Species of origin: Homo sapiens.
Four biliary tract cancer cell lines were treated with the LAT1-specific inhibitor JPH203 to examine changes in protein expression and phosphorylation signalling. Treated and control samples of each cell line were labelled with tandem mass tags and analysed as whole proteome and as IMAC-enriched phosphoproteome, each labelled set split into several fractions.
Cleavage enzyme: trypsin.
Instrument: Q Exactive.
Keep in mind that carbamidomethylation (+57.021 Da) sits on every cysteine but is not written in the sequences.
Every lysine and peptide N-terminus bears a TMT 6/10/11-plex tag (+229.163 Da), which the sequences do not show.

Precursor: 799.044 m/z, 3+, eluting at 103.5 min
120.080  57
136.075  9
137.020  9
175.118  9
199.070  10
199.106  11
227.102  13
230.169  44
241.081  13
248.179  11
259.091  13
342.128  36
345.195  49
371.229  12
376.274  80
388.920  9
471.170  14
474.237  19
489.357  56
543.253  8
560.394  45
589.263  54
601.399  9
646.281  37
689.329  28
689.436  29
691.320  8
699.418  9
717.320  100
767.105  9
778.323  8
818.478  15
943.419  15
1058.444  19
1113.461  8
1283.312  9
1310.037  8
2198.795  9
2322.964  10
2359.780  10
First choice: N[+0.9840]EN[+0.9840]GAPEDEENFEEAIK (confidence 0.99)
Chemical formula: C96[13C]8H157N21[15N]2O41
Calculated mass: 2394.1116 Da
Intensity explained: 81%
Protein: NEDD8-activating enzyme E1 regulatory subunit (NAE1, Q13564)
Protein positions: 254-270
Precursor neutral mass: 2394.110 Da
Residues the ladder does not order: P6-E7, E9-F12
Ions assigned:
120.080  57 "imm F"
136.075  9 "?"
137.020  9 "?"
175.118  9 "?"
199.070  10 "?"
199.106  11 "int. PE-CO"
227.102  13 "int. PE"
230.169  44 "intact tag"
241.081  13 "int. EE-H2O"
248.179  11 "?"
259.091  13 "int. EE"
342.128  36 "int. PED"
345.195  49 "b_1"
371.229  12 "?"
376.274  80 "y_1"
388.920  9 "?"
471.170  14 "int. PEDE"
474.237  19 "b_2"
489.357  56 "y_2"
543.253  8 "?"
560.394  45 "y_3"
589.263  54 "b_3"
601.399  9 "?"
646.281  37 "b_4"
689.329  28 "a_5"
689.436  29 "y_4"
691.320  8 "?"
699.418  9 "?"
717.320  100 "b_5"
767.105  9 "?"
778.323  8 "?"
818.478  15 "y_5"
943.419  15 "b_7"
1058.444  19 "b_8"
1113.461  8 "?"
1283.312  9 "?"
1310.037  8 "?"
2198.795  9 "?"
2322.964  10 "?"
2359.780  10 "?"